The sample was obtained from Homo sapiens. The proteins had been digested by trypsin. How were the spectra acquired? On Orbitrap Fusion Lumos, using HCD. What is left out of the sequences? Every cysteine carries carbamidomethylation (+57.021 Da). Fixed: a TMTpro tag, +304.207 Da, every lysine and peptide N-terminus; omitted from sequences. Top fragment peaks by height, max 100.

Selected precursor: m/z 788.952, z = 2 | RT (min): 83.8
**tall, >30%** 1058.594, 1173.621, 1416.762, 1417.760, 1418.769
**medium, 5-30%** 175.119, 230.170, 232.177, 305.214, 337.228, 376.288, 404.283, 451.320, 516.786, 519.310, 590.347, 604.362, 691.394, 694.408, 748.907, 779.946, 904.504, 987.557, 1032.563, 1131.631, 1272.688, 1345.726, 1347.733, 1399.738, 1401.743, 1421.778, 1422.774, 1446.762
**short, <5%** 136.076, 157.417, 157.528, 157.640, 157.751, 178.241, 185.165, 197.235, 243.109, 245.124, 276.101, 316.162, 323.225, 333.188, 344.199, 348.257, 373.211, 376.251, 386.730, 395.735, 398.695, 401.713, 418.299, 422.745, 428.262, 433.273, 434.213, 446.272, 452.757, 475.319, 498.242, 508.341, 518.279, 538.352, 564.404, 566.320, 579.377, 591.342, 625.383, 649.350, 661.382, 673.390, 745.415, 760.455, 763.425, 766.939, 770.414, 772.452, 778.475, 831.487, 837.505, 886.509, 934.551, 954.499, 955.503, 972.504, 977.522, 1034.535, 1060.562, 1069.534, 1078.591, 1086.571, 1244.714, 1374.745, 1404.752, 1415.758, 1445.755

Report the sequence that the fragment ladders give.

The precursor m/z of 788.952 at charge 2+ translates to a neutral mass of 1575.889 Da.

y ladder (C-terminus first), start = water + proton (19.018):
y1 175.119: +156.101 = R
y3 333.188: +158.069 = perhaps A + S, or G + T (order unknown)
y4 446.272: +113.084 = L/I
y ion 886.509: +440.237 = an open gap
y ion 987.557: +101.048 = T
y ion 1058.594: +71.037 = A
y ion 1173.621: +115.027 = D
From the last y ion to the whole peptide (MH+): 403.28 = V with the terminal +304.21

b ions, from the N-terminus, starting at a proton (1.007):
b1 404.283: +403.276 = V with the terminal +304.21
b2 519.310: +115.027 = D
b3 590.347: +71.037 = A
b4 691.394: +101.047 = T
b6 904.504: +213.110 = perhaps G + R, or N + V (order unknown)
b7 1032.563: +128.059 = Q
b8 1131.631: +99.068 = V
b9 1244.714: +113.083 = L/I
From the final b ion to the full peptide (MH+, water subtracted): 314.17 = an open gap

Partial sequence: VDAT<gap 213.110>QVL<gap 158.069>R. Leu and Ile weigh the same, so both are written L.

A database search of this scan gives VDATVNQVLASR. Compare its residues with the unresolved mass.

- VN: calculated 213.111, observed 213.110
- AS: calculated 158.069, observed 158.069
Its calculated mass is 1575.891 Da, and the precursor gives 1575.889.

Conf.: confident, 99%
What each peak is:
m/z 1058.594: y(10)
m/z 1173.621: y(11)
m/z 519.310: b(2)
m/z 404.283: b(1)
m/z 779.946: prec-H2O²⁺
m/z 305.214: tag ion
m/z 691.394: b(4)
m/z 987.557: y(9)
m/z 1131.631: b(8)
m/z 376.288: a(1)
m/z 590.347: b(3)
m/z 1032.563: b(7)
m/z 175.119: y(1)
m/z 904.504: b(6)
m/z 886.509: y(8)
m/z 446.272: y(4)
m/z 1244.714: b(9)
m/z 333.188: y(3)
m/z 772.452: b(5)-H2O
m/z 245.124: y(2)-NH3
m/z 428.262: y(4)-H2O
m/z 316.162: y(3)-NH3
m/z 770.414: y(7)-NH3